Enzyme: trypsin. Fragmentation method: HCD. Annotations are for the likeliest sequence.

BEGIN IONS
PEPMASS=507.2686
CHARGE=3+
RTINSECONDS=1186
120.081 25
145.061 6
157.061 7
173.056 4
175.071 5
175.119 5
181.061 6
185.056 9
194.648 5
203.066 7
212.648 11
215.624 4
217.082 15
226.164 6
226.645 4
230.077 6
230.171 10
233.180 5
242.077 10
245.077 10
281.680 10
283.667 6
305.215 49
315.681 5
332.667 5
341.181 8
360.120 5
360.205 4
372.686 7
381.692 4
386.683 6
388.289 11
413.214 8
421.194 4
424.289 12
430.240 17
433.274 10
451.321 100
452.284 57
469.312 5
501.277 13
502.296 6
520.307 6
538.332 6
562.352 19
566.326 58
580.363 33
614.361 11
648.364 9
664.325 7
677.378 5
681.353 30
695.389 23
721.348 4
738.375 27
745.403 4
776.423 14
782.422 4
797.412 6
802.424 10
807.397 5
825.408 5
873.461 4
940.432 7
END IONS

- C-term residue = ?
  K (lysine).

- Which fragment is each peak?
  {"y(1) +K(+304.21)": 451.321, "y(1)^2+": 226.164, "y(2) +E": 580.363, "y(3) +D": 695.389, "y(4) +S": 782.422, "b(1) +(+304.21)-F": 452.284, "b(2) +N": 566.326, "b(3) +D": 681.353, "b(4) +G": 738.375, "b(5) +S": 825.408, "b(6) +D": 940.432, "y(2)-H2O": 562.352, "y(2)-H2O^2+": 281.680, "y(3)-H2O": 677.378, "b(3)-NH3": 664.325, "b(4)-NH3": 721.348, "b(5)-H2O": 807.397, "a(1)": 424.289, "a(2)": 538.332, "a(5)": 797.412, "int GS": 145.061, "int DG": 173.056, "int SD-CO": 175.071, "int SD-H2O": 185.056, "int SD": 203.066, "int DE-CO": 217.082, "int ND": 230.077, "int DE": 245.077, "immonium F": 120.081, "cleaved tag": 305.215}

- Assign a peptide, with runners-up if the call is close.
  - (+304.21)-FNDGSDEK(+304.21): 99%

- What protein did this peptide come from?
  ATP synthase F(1) complex subunit alpha, mitochondrial (ATP5F1A, P25705), residues 232 to 239.

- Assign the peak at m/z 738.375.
  The signal at m/z 738.375 is annotated b(4): the first 4 residues (FNDG), charge 1+.

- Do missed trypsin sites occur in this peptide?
  No.